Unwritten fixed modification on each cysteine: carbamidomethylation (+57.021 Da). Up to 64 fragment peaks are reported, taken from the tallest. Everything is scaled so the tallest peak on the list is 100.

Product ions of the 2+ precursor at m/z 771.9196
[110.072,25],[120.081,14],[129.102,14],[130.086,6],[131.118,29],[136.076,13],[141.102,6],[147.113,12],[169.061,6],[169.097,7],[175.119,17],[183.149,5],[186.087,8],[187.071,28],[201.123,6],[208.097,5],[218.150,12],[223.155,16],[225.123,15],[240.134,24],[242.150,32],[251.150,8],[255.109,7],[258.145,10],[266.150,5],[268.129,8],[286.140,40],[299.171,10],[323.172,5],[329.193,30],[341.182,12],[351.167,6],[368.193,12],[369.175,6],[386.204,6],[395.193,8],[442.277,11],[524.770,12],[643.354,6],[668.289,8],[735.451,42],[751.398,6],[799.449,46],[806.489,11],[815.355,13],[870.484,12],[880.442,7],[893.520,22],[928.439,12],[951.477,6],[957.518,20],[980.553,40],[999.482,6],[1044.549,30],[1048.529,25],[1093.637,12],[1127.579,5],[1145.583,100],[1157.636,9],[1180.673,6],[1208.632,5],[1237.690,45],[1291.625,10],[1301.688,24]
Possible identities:
1) LQGSLSSAPLM(+15.99)LPGR, 0.99
Precursor error: +0.7 ppm | Intensity explained: 48% | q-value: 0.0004 | Residues the ladder does not order: L1-Q2, P9-M11, P13-G14
Peak labels: 799.449 y7 | 1237.690 y13-CH4SO | 735.451 y7-CH4SO | 980.553 y10-CH4SO | 242.150 b2 | 329.193 y3 | 1044.549 y10 | 1301.688 y13 | 240.134 internal GSL-H2O | 893.520 y9-CH4SO | 957.518 y9 | 175.119 y1 | 225.123 b2-NH3 | 870.484 y8 | 1093.637 y11-CH4SO | 368.193 b4-H2O | 806.489 y8-CH4SO | 442.277 y4 | 258.145 internal GSL | 299.171 b3 | 1157.636 y11 | 386.204 b4 | 1180.673 y12-CH4SO | 369.175 b4-NH3

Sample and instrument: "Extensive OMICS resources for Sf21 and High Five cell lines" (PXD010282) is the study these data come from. Organisms in this study: Spodoptera frugiperda and Trichoplusia ni. Sample details: strain: Sf21; material: cells; extract: tryptic peptides, high pH reversed-phase prefractionated; method: MaxQuant Andromeda peak list, HCD FTMS. Proteolytic enzyme: trypsin. Where isotope peaks gave a fragment's charge, it was converted to its singly charged m/z.